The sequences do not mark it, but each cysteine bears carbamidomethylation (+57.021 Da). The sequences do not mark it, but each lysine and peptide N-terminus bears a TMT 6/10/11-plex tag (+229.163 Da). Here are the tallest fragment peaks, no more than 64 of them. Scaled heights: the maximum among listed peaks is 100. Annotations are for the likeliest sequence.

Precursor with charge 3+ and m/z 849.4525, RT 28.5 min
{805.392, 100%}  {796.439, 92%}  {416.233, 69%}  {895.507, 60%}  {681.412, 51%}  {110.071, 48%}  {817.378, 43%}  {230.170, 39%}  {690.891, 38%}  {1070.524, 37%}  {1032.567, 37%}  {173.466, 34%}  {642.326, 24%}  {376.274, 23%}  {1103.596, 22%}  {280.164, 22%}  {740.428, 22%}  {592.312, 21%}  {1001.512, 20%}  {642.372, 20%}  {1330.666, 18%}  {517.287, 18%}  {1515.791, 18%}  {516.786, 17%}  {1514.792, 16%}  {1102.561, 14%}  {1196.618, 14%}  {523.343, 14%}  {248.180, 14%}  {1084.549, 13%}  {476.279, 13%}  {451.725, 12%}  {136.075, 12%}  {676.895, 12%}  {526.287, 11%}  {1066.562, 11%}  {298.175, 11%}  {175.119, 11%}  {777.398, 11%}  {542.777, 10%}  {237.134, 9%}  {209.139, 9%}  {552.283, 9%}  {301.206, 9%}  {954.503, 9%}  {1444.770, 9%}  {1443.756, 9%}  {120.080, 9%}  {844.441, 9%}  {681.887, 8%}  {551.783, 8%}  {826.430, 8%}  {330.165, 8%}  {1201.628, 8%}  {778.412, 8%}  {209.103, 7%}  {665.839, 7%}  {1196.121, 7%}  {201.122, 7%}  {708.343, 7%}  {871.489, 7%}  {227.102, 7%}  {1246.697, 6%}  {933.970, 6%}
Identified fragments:
110.071,H immonium
120.080,F immonium
136.075,Y immonium
201.122,VT internal
209.103,AH internal
209.139,HV-CO internal
227.102,PE internal
230.170,whole tag
237.134,HV internal
280.164,PVT-H2O internal
298.175,PVT internal
301.206,b1
330.165,TVE internal
376.274,y1
416.233,b2
516.786,y7 2+
517.287,y7 2+ M+1
523.343,y2
526.287,PVTVE internal
642.326,b4
681.412,y4
777.398,a5
796.439,y5
805.392,b5
826.430,b13 2+
871.489,y14 2+
895.507,y6
1001.512,b7
1032.567,y7
1084.549,b8-H2O
1102.561,b8
1103.596,y8
1201.628,b9
1330.666,b10
1443.756,b11
1444.770,b11 M+1
1514.792,b12
1515.791,b12 M+1
Best hit: ADPEYPVTVELAHVDGTFK, 99%
PTMs: only the fixed ones | Chemical formula: C111[13C]8H182N24[15N]2O35 | Theoretical neutral mass: 2545.3470 Da | Explained intensity: 69% | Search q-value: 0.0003 | Organism: Chaetomium thermophilum | Residues the ladder does not order: P3-E4, P6-V7, G16-T17

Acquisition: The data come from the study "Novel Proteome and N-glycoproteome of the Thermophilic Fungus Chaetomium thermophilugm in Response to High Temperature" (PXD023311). The material is from Thermochaetoides thermophila. Sample details: strain: CGMCC 3.17990; material: mycelium; medium: CCM medium; time: 3 days growth; temperature: 30, 50 and 55 °C mixed in one TMT set; fraction: 12. The sample was digested using trypsin. Recorded with HCD fragmentation (instrument: Q Exactive Plus).